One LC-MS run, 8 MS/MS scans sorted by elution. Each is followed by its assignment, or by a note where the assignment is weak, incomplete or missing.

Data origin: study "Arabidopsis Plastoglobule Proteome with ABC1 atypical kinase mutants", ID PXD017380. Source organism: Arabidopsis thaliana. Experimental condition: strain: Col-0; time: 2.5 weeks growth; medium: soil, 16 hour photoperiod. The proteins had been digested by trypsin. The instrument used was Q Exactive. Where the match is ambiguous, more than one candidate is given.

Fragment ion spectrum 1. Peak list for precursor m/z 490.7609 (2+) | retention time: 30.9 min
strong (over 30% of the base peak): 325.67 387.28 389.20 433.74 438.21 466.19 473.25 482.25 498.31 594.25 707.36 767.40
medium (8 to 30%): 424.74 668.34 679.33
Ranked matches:
1. NVVEQLVR, carrying an aluminium ion in place of three protons (+23.958 Da) at an undetermined site [90%]
Observed mass: 979.507 Da
Explained peaks:
- 325.67: y5-H2O++
- 387.28: y3
- 424.74: y7-H2O++
- 433.74: y7++
- 466.19: b4
- 482.25: precursor-NH3++
- 498.31: y4-NH3
- 594.25: b5
- 668.34: y5
- 767.40: y6

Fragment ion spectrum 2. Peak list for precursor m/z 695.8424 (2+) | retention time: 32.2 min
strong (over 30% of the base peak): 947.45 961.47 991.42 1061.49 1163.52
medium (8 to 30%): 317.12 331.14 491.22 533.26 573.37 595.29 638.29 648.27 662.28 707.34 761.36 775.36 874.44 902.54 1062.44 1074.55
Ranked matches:
1. VGC[+57.0215]LSVLC[+57.0215]E[+14.0157]DPK [20%]
2. VGC[+57.0215]LSVLC[+57.0215]ED[+14.0157]PK [15%]
Observed mass: 1389.670 Da
Explained peaks, assuming the first:
- 317.12: b3
- 331.14: int. GC[+57.0215]L
- 662.28: y5
- 775.36: y6
- 874.44: y7
- 961.47: y8
- 1074.55: y9

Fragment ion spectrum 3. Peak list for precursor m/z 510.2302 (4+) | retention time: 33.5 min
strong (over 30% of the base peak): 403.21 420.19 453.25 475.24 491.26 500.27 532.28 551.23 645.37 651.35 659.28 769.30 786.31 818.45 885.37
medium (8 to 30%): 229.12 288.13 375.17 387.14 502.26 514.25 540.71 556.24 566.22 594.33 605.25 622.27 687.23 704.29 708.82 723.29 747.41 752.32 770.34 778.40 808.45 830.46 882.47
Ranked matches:
1. AFSNMAVGYNNVDVEAANK plus an aluminium ion in place of three protons (+23.958 Da), site not determined [40%]
Observed mass: 2036.892 Da
Explained peaks:
- 420.19: b4
- 532.28: y5
- 551.23: b5
- 605.25: b6-NH3
- 622.27: b6
- 659.28: y12++
- 708.82: y13++
- 752.32: y7-H2O
- 770.34: y7

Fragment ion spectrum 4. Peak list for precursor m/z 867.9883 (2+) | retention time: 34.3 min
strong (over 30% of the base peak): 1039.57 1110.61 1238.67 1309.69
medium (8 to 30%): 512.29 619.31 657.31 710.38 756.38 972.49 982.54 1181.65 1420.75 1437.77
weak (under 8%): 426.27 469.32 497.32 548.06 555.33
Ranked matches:
1. IAIQAGAAGIIVSNH[+15.9949]GAR [70%]
Observed mass: 1733.962 Da
Explained peaks:
- 426.27: b4
- 497.32: b5
- 657.31: y6
- 710.38: y15-H2O++
- 756.38: y7
- 982.54: y9
- 1039.57: y10
- 1110.61: y11
- 1181.65: y12
- 1238.67: y13
- 1309.69: y14
- 1420.75: y15-NH3
- 1437.77: y15

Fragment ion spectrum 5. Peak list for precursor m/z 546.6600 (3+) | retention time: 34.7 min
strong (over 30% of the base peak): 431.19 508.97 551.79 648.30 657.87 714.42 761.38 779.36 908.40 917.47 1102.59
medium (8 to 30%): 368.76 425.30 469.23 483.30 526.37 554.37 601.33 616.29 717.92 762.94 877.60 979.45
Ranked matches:
1. LPILVK[+57.0215]GVLTGEDAR [75%]
Observed mass: 1636.958 Da
Explained peaks:
- 508.97: y14+++
- 551.79: y10++
- 601.33: y11++
- 648.30: y6
- 657.87: y12++
- 714.42: y13++
- 761.38: y7
- 762.94: y14++
- 877.60: b8
- 917.47: y9
- 1102.59: y10

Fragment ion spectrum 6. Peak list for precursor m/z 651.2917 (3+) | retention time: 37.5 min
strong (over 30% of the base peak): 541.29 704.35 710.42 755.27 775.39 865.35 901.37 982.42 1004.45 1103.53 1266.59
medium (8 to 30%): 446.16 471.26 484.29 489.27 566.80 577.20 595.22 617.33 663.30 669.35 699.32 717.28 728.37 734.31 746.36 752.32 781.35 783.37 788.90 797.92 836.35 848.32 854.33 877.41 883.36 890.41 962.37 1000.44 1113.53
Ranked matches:
1. LMEYGNMLVMEQENVK + an aluminium ion in place of three protons (+23.958 Da) (site open) [40%]
Observed mass: 1950.853 Da
Explained peaks:
- 471.26: y4-H2O
- 489.27: y4
- 617.33: y5
- 699.32: y12-H2O++
- 752.32: y6-H2O
- 781.35: y13-NH3++
- 883.36: y7-H2O
- 901.37: y7
- 982.42: y8-H2O
- 1000.44: y8
- 1113.53: y9

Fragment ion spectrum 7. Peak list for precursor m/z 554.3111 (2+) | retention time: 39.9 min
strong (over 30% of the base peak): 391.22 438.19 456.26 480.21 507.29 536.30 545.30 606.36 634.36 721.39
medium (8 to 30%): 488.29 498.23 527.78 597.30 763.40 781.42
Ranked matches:
1. GGLVALVEGLR and an aluminium ion in place of three protons (+23.958 Da), position not fixed by the fragments [40%]
Observed mass: 1106.608 Da
Explained peaks:
- 391.22: y7++
- 488.29: y9-H2O++
- 498.23: y4
- 545.30: precursor-H2O++
- 597.30: y5
- 763.40: b8
- 781.42: y7

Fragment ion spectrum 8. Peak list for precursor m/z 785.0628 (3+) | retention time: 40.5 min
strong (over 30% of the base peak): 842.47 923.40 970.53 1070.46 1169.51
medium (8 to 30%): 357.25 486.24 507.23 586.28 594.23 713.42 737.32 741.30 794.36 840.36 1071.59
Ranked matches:
1. TLDPM[+15.9949]YGEFVLTQENIEIPK [75%]
2. TLDP[+15.9949]MYGEFVLTQENIEIPK [10%]
Observed mass: 2352.167 Da
Explained peaks, assuming the first:
- 357.25: y3
- 594.23: int. PM[+15.9949]YGE
- 713.42: y6
- 737.32: b6
- 741.30: int. PM[+15.9949]YGEF
- 794.36: b7
- 842.47: y7
- 923.40: b8
- 970.53: y8
- 1070.46: b9
- 1071.59: y9
- 1169.51: b10